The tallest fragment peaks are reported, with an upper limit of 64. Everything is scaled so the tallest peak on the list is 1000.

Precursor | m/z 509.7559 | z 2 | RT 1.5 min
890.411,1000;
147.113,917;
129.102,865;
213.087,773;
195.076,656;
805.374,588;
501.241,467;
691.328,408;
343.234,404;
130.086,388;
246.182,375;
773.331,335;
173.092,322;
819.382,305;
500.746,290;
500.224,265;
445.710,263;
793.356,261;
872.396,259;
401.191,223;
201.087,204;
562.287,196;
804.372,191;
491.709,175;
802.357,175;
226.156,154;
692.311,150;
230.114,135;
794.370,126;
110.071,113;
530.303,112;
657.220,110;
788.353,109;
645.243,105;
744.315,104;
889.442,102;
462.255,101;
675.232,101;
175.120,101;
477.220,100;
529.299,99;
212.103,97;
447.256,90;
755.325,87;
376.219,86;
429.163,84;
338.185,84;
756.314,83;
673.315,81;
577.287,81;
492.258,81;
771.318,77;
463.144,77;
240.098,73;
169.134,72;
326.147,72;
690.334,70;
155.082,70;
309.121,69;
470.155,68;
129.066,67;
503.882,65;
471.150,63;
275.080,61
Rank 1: KPTDDSEVK
How sure: 99%
Formula: C42H71N11O18; Explained intensity: 44%; Bond coverage: 7 of 8; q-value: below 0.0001; Precursor neutral mass: 1017.497 Da; Order not shown by the fragments: S6-E7
Fragment matches:
- y1+, 147.11
- y2+, 246.18
- y4+, 462.26
- y5+, 577.29
- y6+, 692.31
- y7+, 793.36
- y8+, 890.41
- y8++, 445.71
- b2+, 226.16
- b7+, 773.33
- b8+, 872.40
- y1-H2O+, 129.10
- y1-NH3+, 130.09
- b7-H2O+, 755.33
- b7-NH3+, 756.31
- precursor-H2O++, 500.75
- precursor-NH3++, 501.24
- PTDD internal, 429.16

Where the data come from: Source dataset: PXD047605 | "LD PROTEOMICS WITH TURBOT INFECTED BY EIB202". Sampled organism(s): Scophthalmus maximus. The peptides result from digestion with trypsin. The spectra come from Q Exactive HF, and fragmentation was by HCD.